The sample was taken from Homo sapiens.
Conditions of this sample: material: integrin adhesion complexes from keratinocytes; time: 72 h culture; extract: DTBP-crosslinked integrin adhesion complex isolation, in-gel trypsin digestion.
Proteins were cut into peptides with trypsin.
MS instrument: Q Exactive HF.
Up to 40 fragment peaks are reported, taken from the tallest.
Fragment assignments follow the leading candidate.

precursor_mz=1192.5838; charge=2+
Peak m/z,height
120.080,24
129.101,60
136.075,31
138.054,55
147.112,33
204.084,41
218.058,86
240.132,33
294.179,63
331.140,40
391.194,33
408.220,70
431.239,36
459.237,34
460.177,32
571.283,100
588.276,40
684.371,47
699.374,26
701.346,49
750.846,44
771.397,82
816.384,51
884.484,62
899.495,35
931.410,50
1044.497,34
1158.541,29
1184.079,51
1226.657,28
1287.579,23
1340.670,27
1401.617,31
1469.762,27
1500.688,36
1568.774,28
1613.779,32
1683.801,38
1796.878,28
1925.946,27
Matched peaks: 571.283 is y4, 218.058 is internal-GC(cam), 771.397 is y6, 408.220 is y3, 294.179 is y2, 884.484 is y7, 129.101 is y1-H2O, 816.384 is b7, 1184.079 is precursor-NH3^2+, 931.410 is b8, 684.371 is y5, 750.846 is b13^2+, 331.140 is internal-GC(cam)I, 588.276 is b5, 1683.801 is y14, 1500.688 is b13, 431.239 is a4, 1044.497 is b9, 459.237 is b4, 391.194 is y3-NH3, 147.112 is y1, 1613.779 is b14, 1401.617 is b12, 136.075 is Y immonium, 1158.541 is b10, 1568.774 is y13, 1796.878 is y15, 1340.670 is y11, 1925.946 is y16, 120.080 is F immonium, 1287.579 is b11
Proposed peptide: KGC(cam)IELDDLNENVLSLYNFK
Confidence in the match: 90%
Not ruled out: n/a
Elemental formula: C105H166N26O35S
Mass error: -8.3 ppm
Backbone bonds with an ion: 16 of 19
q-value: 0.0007
Protein's organism: Homo sapiens
Observed mass: 2383.153 Da
Cleavage: one end was not made by the enzyme
Order taken from the database: K1-I4